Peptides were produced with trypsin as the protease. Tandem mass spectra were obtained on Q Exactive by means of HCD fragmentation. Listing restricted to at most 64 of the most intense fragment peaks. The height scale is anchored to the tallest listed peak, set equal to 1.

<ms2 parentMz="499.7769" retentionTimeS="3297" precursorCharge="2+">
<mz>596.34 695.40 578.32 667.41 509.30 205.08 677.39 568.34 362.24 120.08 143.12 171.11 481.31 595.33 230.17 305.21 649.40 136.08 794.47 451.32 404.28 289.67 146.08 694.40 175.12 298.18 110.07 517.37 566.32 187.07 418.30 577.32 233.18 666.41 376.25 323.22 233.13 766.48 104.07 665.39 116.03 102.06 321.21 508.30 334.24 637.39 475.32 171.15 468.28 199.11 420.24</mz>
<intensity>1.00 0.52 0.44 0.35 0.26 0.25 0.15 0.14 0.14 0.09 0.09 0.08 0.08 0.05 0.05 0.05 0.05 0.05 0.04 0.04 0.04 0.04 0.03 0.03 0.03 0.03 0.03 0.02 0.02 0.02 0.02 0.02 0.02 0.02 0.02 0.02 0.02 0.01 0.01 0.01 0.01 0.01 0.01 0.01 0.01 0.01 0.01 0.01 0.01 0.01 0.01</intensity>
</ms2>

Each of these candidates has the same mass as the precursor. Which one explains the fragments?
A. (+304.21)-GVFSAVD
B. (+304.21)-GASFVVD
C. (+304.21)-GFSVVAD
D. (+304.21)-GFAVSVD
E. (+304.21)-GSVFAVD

Candidate C: (+304.21)-GFSVVAD.

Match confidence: 90%
Ion assignments: 116.03 [y1-H2O], 120.08 [imm. F], 143.12 [int(VA-CO)], 171.11 [int(VA)], 187.07 [y2-H2O], 205.08 [y2], 305.21 [whole tag], 334.24 [a1], 362.24 [b1], 481.31 [a2], 509.30 [b2], 568.34 [a3], 578.32 [b3-H2O], 596.34 [b3], 667.41 [a4], 677.39 [b4-H2O], 695.40 [b4], 766.48 [a5], 794.47 [b5]